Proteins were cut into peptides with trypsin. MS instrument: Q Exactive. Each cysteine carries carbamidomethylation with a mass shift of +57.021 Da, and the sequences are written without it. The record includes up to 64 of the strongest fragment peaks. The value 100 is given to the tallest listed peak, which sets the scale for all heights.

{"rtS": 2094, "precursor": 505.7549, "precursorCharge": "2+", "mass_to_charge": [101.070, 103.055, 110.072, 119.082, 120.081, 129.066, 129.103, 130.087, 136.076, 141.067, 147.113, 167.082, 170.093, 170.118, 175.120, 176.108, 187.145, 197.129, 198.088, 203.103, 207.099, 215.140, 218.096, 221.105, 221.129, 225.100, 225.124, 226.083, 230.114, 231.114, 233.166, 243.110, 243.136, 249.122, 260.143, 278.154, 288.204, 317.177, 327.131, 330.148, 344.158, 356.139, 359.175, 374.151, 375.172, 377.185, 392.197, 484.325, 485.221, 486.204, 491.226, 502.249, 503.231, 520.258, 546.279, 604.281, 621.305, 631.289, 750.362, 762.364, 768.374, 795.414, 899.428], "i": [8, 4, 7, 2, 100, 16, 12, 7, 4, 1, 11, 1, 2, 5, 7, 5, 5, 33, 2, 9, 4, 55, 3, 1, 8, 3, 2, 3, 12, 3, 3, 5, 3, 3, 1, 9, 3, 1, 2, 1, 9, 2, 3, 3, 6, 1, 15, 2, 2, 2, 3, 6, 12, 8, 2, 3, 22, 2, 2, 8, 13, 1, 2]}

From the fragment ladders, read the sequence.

Precursor: m/z 505.7549; charge: 2+; neutral mass: 1009.495 Da.

y series, reading in from the C-terminus, initial value water plus a proton (19.018):
y1 147.113: +128.095 = K
y2 278.154: +131.041 = M
y3 392.197: +114.043 = N
y4 520.258: +128.061 = Q
y5 621.305: +101.047 = T
y6 768.374: +147.069 = F
From the final y ion to the whole peptide (MH+): 242.13 = a gap that may be E + L/I, or K + N (this step gives no order)

From these steps alone: [gap 242.13]FTQNMK.

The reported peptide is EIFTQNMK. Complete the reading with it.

242.13 = EI (calculated 242.127)
Total: 1009.490 Da calculated, 1009.495 Da from the precursor.

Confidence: 99%
Ion assignments: imm(Q) = 101.070 | imm(F) = 120.081 | y1-18 = 129.103 | y1-17 = 130.087 | y1 = 147.113 | a2 = 215.140 | internal-FT-28 = 221.129 | b2-18 = 225.124 | internal-TQ = 230.114 | internal-FT-18 = 231.114 | internal-QN = 243.110 | b2 = 243.136 | internal-FT = 249.122 | y2-18 = 260.143 | y2 = 278.154 | internal-TQN = 344.158 | internal-FTQ-18 = 359.175 | internal-QNM = 374.151 | y3-17 = 375.172 | internal-FTQ = 377.185 | y3 = 392.197 | internal-FTQN = 491.226 | y4-18 = 502.249 | y4-17 = 503.231 | y4 = 520.258 | y5-17 = 604.281 | y5 = 621.305 | y6-18 = 750.362 | y6 = 768.374